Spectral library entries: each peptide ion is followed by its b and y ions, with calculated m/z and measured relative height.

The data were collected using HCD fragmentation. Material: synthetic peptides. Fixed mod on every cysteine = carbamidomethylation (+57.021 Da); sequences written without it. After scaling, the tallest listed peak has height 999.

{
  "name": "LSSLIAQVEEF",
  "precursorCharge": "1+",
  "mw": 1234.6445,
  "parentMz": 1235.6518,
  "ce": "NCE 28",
  "ions": [[201.123, 200, "b2"], [288.155, 240, "b3"], [295.129, 170, "y2"], [401.239, 849, "b4"], [514.324, 629, "b5"], [585.361, 420, "b6"], [651.298, 340, "y5"], [713.419, 859, "b7"], [722.336, 370, "y6"], [812.488, 999, "b8"], [941.530, 519, "b9"], [1070.573, 340, "b10"]]
}

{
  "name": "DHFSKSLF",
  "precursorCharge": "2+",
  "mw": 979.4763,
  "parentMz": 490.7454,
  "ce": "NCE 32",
  "ions": [[166.086, 250, "y1"], [253.093, 999, "b2"], [279.170, 60, "y2"], [308.148, 20, "b5^2"], [351.664, 50, "b6^2"], [400.162, 270, "b3"], [408.206, 110, "b7^2"], [433.232, 150, "y7^2"], [487.194, 100, "b4"], [494.297, 60, "y4"], [581.329, 130, "y5"], [615.289, 100, "b5"], [702.321, 110, "b6"], [728.398, 190, "y6"]]
}

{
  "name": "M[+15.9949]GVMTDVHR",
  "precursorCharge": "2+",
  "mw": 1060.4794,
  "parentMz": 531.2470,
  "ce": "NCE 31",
  "ions": [[175.119, 160, "y1"], [205.064, 320, "b2"], [304.133, 500, "b3"], [312.178, 90, "y2"], [314.164, 10, "y5^2"], [379.684, 40, "y6^2"], [411.246, 200, "y3"], [429.219, 40, "y7^2"], [435.173, 20, "b4"], [457.729, 20, "y8^2"], [526.273, 160, "y4"], [627.321, 450, "y5"], [758.361, 999, "y6"], [857.430, 140, "y7"], [887.375, 20, "b8"], [914.451, 150, "y8"]]
}

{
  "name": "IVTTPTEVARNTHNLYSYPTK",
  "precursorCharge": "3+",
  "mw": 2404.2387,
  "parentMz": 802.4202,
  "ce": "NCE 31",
  "ions": [[147.113, 122, "y1"], [213.160, 554, "b2"], [248.160, 40, "y2"], [314.207, 108, "b3"], [345.213, 526, "y3"], [508.277, 122, "y4"], [595.309, 122, "y5"], [758.372, 122, "y6"], [782.897, 27, "y13^2"], [832.431, 108, "y14^2"], [871.456, 81, "y7"], [896.952, 67, "y15^2"], [947.476, 67, "y16^2"], [985.499, 108, "y8"], [996.003, 999, "y17^2"], [1046.526, 243, "y18^2"], [1097.050, 985, "y19^2"], [1122.558, 27, "y9"], [1146.585, 175, "y20^2"]]
}

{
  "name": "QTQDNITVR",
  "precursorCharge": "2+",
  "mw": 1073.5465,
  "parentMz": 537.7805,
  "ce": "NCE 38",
  "ions": [[175.119, 869, "y1"], [230.114, 140, "b2"], [274.187, 320, "y2"], [375.235, 999, "y3"], [488.319, 390, "y4"], [602.362, 799, "y5"], [717.389, 869, "y6"], [845.448, 699, "y7"], [946.495, 250, "y8"]]
}

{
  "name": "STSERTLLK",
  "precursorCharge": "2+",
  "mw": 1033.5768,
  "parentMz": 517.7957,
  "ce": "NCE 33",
  "ions": [[147.113, 999, "y1"], [189.087, 271, "b2"], [260.197, 333, "y2"], [331.659, 62, "b6^2"], [373.281, 25, "y3"], [423.756, 136, "y7^2"], [474.280, 247, "y8^2"], [561.263, 99, "b5"], [630.430, 99, "y5"], [662.310, 284, "b6"], [759.472, 136, "y6"], [775.394, 999, "b7"], [846.504, 888, "y7"], [888.479, 839, "b8"], [947.552, 49, "y8"]]
}

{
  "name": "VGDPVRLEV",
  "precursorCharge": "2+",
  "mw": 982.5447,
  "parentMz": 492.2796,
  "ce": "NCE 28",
  "ions": [[118.086, 80, "y1"], [157.097, 170, "b2"], [272.124, 280, "b3"], [356.721, 420, "y6^2"], [414.235, 50, "y7^2"], [433.740, 50, "b8^2"], [468.245, 10, "b5"], [516.314, 70, "y4"], [615.382, 90, "y5"], [624.346, 40, "b6"], [712.435, 999, "y6"], [737.430, 30, "b7"], [827.462, 240, "y7"], [866.473, 120, "b8"], [884.484, 609, "y8"]]
}

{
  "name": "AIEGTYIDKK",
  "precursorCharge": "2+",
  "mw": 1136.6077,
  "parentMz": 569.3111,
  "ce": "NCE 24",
  "ions": [[147.113, 90, "y1"], [185.128, 390, "b2"], [275.208, 310, "y2"], [314.171, 120, "b3"], [390.235, 50, "y3"], [477.251, 410, "y8^2"], [533.793, 170, "y9^2"], [666.382, 80, "y5"], [824.451, 490, "y7"], [863.415, 110, "b8"], [953.494, 999, "y8"]]
}

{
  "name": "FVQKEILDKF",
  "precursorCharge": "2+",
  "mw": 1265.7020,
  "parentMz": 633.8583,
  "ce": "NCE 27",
  "ions": [[166.086, 500, "y1"], [247.144, 739, "b2"], [294.181, 879, "y2"], [375.203, 390, "b3"], [409.208, 430, "y3"], [503.298, 160, "b4"], [510.790, 539, "y8^2"], [522.292, 280, "y4"], [551.319, 320, "b9^2"], [560.324, 809, "y9^2"], [632.340, 420, "b5"], [635.376, 230, "y5"], [745.424, 559, "b6"], [764.419, 340, "y6"], [858.508, 609, "b7"], [892.514, 679, "y7"], [973.535, 999, "b8"], [1020.572, 829, "y8"], [1101.630, 90, "b9"]]
}

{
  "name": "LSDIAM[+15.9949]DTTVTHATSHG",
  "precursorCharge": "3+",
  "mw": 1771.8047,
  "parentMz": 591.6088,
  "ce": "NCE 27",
  "ions": [[201.123, 350, "b2"], [213.098, 50, "y2"], [316.150, 440, "b3"], [401.178, 40, "y4"], [429.234, 60, "b4"], [455.723, 40, "y9^2"], [472.215, 70, "y5"], [500.271, 30, "b5"], [506.246, 70, "y10^2"], [563.760, 140, "y11^2"], [609.274, 80, "y6"], [637.278, 350, "y12^2"], [672.796, 999, "y13^2"], [710.322, 170, "y7"], [729.338, 210, "y14^2"], [786.852, 440, "y15^2"], [809.390, 80, "y8"], [830.368, 460, "y16^2"], [910.438, 70, "y9"], [1126.512, 90, "y11"], [1273.548, 40, "y12"]]
}

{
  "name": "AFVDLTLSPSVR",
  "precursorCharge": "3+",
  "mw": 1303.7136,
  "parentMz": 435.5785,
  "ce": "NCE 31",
  "ions": [[175.119, 330, "y1"], [219.113, 340, "b2"], [229.640, 110, "y4^2"], [273.156, 70, "y5^2"], [318.181, 40, "b3"], [361.219, 230, "y3"], [433.208, 110, "b4"], [458.272, 999, "y4"], [545.304, 779, "y5"], [647.340, 50, "b6"], [658.388, 210, "y6"], [759.436, 100, "y7"], [760.424, 30, "b7"], [987.547, 40, "y9"]]
}

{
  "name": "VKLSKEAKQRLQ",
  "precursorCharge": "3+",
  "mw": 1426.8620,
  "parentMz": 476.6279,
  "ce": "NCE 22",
  "ions": [[228.171, 100, "b2"], [341.255, 10, "b3"], [372.230, 110, "y6^2"], [436.751, 10, "y7^2"], [442.782, 30, "b8^2"], [544.320, 130, "y4"], [600.857, 999, "y10^2"], [641.404, 20, "b11^2"], [664.904, 110, "y11^2"], [685.424, 40, "b6"]]
}

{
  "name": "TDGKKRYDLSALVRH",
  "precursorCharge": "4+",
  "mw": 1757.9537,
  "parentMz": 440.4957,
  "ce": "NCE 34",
  "ions": [[156.077, 619, "y1"], [206.127, 80, "y3^2"], [217.082, 180, "b2"], [262.669, 200, "y4^2"], [274.103, 20, "b3"], [298.187, 60, "y5^2"], [312.178, 310, "y2"], [322.166, 20, "b8^3"], [341.703, 40, "y6^2"], [343.701, 10, "b6^2"], [398.245, 20, "y7^2"], [411.246, 999, "y3"], [425.233, 20, "b7^2"], [453.261, 30, "y11^3"], [482.746, 150, "b8^2"], [495.960, 30, "y12^3"], [514.967, 150, "y13^3"], [524.330, 490, "y4"], [530.293, 50, "b5"], [535.302, 30, "b14^3"], [537.291, 10, "y9^2"], [539.288, 80, "b9^2"], [553.309, 130, "y14^3"], [582.804, 140, "b10^2"], [595.367, 240, "y5"], [615.341, 30, "y10^2"], [618.323, 150, "b11^2"], [674.865, 30, "b12^2"], [679.389, 120, "y11^2"], [682.399, 190, "y6"], [795.484, 50, "y7"]]
}

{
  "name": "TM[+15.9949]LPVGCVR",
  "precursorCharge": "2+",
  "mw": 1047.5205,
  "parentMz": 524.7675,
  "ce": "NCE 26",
  "ions": [[175.119, 10, "y1"], [249.090, 619, "b2"], [344.184, 50, "y6^2"], [362.174, 290, "b3"], [400.726, 60, "y7^2"], [474.244, 10, "y8^2"], [491.239, 60, "y4"], [590.308, 30, "y5"], [687.361, 999, "y6"], [800.445, 350, "y7"]]
}